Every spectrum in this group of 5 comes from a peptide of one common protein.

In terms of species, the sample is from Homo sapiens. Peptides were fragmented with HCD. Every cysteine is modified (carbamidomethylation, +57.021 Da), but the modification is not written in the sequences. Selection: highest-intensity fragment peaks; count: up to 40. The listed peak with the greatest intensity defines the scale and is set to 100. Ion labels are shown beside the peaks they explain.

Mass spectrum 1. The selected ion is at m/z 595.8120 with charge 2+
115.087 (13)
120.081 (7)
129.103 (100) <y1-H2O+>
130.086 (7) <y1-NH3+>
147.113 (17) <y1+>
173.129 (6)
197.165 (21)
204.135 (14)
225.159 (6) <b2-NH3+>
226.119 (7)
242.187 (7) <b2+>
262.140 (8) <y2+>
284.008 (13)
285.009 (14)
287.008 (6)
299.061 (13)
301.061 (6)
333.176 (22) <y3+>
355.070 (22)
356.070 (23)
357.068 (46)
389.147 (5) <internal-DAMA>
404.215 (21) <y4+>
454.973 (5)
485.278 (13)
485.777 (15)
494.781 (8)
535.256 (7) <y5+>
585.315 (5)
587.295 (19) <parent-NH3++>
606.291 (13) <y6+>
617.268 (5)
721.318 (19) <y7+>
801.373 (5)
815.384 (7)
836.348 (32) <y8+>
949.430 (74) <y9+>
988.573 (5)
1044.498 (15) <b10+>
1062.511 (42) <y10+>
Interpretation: KLLDDAMAADK (0.99)

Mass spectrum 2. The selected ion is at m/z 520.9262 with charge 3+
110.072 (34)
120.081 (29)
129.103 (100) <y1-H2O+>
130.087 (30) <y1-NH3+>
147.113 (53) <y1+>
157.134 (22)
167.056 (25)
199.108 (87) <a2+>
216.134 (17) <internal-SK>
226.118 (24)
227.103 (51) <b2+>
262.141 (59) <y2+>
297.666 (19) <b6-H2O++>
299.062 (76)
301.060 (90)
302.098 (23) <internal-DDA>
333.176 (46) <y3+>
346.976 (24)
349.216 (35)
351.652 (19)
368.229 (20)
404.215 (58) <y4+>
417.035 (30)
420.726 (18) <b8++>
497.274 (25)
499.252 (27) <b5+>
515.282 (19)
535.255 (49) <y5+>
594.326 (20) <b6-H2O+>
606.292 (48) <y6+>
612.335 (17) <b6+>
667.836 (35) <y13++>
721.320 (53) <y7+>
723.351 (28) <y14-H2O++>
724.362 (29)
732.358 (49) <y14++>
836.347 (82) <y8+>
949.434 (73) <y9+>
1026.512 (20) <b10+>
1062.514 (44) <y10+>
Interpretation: PEGSKLLDDAMAADK (0.99)

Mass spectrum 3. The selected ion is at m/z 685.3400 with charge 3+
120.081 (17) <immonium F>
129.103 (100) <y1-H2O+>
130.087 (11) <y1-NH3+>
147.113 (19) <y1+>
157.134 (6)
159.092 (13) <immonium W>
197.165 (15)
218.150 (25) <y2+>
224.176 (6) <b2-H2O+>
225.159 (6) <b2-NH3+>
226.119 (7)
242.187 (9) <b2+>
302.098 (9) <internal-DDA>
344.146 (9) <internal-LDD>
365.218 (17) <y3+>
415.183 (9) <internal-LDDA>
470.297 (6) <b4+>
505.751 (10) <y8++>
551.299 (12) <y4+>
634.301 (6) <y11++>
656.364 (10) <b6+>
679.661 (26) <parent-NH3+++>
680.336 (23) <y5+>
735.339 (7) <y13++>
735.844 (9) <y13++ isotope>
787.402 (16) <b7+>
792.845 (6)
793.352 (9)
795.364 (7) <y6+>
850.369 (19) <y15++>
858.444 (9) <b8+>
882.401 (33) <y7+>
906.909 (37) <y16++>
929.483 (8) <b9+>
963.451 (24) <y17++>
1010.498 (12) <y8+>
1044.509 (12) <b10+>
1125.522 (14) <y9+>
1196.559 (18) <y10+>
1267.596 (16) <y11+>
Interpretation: KLLDDAMAADKSDEWFAK (0.99)

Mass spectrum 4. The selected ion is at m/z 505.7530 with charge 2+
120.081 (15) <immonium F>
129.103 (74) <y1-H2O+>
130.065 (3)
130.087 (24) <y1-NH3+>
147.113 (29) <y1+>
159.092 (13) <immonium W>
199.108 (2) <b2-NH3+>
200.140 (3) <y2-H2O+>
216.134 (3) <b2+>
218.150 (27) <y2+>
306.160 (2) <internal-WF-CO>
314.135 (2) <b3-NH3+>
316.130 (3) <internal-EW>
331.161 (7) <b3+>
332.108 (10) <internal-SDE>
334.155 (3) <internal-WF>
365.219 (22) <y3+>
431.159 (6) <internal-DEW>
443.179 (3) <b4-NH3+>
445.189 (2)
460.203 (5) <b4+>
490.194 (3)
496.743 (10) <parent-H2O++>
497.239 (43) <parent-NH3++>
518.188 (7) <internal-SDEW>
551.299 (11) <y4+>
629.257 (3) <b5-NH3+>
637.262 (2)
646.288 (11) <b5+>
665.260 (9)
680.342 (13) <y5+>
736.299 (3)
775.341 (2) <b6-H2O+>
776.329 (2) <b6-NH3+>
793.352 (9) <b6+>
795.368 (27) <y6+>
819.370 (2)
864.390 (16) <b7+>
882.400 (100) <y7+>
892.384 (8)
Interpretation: KSDEWFAK (0.99)

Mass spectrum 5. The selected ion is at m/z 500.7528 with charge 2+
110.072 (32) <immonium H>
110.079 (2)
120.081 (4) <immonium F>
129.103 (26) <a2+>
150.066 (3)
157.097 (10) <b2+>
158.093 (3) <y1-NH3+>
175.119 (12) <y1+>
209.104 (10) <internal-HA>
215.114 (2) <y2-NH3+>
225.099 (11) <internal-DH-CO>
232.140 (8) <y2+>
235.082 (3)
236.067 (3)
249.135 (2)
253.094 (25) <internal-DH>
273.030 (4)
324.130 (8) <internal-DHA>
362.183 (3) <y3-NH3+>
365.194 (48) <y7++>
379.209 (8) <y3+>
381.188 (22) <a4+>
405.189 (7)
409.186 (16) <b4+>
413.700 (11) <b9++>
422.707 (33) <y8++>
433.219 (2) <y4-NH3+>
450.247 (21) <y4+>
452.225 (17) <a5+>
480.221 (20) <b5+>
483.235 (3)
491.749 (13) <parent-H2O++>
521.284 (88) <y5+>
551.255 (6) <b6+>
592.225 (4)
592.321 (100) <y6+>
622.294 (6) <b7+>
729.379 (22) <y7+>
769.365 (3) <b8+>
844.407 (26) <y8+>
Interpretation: GVDHAAAFGR (0.99)

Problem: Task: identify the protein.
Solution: Glyoxalase domain-containing protein 4 (GLOD4, Q9HC38).

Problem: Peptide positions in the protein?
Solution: GVDHAAAFGR (207-216), PEGSKLLDDAMAADK (284-298), KLLDDAMAADK (288-298), KLLDDAMAADKSDEWFAK (288-305), KSDEWFAK (298-305).

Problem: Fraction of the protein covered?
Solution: Of the 313 residues in the protein, the peptides cover 32, or 10%.